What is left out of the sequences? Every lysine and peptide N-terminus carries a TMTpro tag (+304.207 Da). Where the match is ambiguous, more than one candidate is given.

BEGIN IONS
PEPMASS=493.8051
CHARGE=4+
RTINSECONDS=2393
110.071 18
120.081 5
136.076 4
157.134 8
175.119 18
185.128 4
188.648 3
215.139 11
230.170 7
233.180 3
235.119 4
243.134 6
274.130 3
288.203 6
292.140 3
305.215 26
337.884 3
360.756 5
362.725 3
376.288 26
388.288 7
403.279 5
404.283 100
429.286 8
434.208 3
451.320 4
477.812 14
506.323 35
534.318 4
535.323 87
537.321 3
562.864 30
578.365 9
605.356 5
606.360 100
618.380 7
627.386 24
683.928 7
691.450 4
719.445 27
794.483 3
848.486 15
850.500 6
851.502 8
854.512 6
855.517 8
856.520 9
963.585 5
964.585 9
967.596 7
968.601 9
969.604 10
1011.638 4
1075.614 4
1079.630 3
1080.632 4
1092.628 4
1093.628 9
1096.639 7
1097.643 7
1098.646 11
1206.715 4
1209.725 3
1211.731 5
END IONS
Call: VMALELGPHKIR 99%
Chemical formula: C77[13C]14H156N20[15N]4O21S
Calculated monoisotopic mass: 1971.1949 Da
Precursor mass error: -1.8 ppm
Explained intensity: 76%
Bonds covered: 11 of 11
Protein match: L-xylulose reductase (DCXR, Q7Z4W1)
Residues: 162-173
Neutral mass: 1971.191 Da
Order taken from the database: none
Ion assignments: Imm-H at 110.071; int. AL-CO at 157.134; y1 at 175.119; int. AL at 185.128; int. LE-CO at 215.139; int. PH at 235.119; int. LE at 243.134; y2 at 288.203; int. GPH at 292.140; intact tag at 305.215; y6+++ at 337.884; y3++ at 360.756; a1 at 376.288; b1 at 404.283; y4++ at 429.286; y5++ at 477.812; y6++ at 506.323; b2 at 535.323; y7++ at 562.864; a3 at 578.365; b3 at 606.360; y8-H2O++ at 618.380; y8++ at 627.386; y9++ at 683.928; a4 at 691.450; b4 at 719.445; b5 at 848.486; y6 at 1011.638; b8-H2O at 1097.643

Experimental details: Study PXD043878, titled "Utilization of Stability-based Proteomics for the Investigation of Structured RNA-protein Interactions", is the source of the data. Taxon: Homo sapiens. The sample: strain: LNCaP; material: nuclear lysate. Protein cleavage by trypsin. Fragment spectra were generated by HCD and measured on Orbitrap Exploris 480.